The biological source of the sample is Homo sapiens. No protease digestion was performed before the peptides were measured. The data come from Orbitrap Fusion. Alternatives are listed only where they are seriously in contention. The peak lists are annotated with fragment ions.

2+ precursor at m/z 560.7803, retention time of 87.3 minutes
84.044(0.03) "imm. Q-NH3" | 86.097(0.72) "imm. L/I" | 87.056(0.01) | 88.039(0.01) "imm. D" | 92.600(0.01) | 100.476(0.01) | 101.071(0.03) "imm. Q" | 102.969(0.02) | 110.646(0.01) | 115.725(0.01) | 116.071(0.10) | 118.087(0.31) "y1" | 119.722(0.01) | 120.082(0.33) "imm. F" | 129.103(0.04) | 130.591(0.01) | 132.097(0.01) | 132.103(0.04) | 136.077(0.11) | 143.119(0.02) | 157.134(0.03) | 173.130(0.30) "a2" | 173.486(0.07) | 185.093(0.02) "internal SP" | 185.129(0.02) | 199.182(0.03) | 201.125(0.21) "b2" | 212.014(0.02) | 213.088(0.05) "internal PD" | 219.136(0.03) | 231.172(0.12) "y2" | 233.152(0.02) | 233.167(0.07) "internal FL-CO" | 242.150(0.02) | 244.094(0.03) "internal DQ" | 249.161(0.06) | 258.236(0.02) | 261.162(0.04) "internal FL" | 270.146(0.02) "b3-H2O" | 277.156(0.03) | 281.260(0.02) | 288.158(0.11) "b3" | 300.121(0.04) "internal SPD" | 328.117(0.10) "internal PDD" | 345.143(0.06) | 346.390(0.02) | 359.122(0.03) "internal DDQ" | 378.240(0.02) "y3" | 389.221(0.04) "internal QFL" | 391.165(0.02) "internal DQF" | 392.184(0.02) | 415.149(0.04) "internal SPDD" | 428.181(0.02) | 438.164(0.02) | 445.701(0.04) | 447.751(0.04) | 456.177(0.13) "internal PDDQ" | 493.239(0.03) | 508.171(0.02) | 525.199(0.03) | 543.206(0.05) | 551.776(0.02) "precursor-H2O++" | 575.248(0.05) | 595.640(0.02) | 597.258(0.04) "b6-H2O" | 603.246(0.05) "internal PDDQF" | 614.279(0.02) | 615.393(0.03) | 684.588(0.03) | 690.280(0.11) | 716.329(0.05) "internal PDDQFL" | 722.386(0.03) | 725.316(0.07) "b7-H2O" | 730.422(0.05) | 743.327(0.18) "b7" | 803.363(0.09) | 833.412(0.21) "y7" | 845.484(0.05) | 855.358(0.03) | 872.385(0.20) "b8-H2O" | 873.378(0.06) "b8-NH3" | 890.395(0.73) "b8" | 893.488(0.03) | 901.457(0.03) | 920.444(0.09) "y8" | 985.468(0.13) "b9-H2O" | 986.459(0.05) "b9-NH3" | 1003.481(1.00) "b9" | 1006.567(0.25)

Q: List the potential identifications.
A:
#1 SLSPDDQFLV	confident

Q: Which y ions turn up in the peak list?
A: y1, y2, y3, y7 and y8.

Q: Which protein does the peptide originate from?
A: Denticleless protein homolog (DTL, Q9NZJ0), residues 324 to 333.

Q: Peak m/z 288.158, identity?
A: The identity of the m/z 288.158 peak is b3: the first 3 residues (SLS), charge 1+.